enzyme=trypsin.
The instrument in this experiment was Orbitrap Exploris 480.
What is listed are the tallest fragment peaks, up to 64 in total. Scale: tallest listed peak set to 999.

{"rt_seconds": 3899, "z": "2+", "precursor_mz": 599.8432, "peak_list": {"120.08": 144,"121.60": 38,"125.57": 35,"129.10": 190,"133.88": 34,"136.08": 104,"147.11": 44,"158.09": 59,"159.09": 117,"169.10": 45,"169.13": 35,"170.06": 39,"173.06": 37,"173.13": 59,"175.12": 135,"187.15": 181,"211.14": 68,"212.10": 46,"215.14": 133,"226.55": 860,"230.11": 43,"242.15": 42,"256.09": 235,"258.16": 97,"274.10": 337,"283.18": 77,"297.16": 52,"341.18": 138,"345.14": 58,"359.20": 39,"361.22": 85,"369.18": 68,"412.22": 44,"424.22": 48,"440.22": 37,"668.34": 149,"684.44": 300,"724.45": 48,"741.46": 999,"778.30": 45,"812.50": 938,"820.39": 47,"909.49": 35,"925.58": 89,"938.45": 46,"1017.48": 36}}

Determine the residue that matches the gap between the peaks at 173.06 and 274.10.
The separation is 101.04, consistent with threonine (T) at residue mass 101.05.

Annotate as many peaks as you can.
175.12: y1 +R; 361.22: y3 +SV; 684.44: y6 +PLL; 741.46: y7 +G; 812.50: y8 +A; 925.58: y9 +L; 173.06: b2 +GD; 274.10: b3 +T; 158.09: y1-NH3; 256.09: b3-H2O; 369.18: b4-H2O; 440.22: b5-H2O; 187.15: internal TL-CO; 211.14: internal PL; 215.14: internal TL

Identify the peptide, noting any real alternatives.
GDTLAGPLLSVR (prob. 0.99)

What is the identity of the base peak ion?
Peak m/z 741.46 -> y7: the last 7 residues (GPLLSVR), charge 1+.

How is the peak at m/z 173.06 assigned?
Identity of m/z 173.06: b2 - the first 2 residues (GD), charge 1+.

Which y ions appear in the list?
y1, y3, y6, y7, y8 and y9.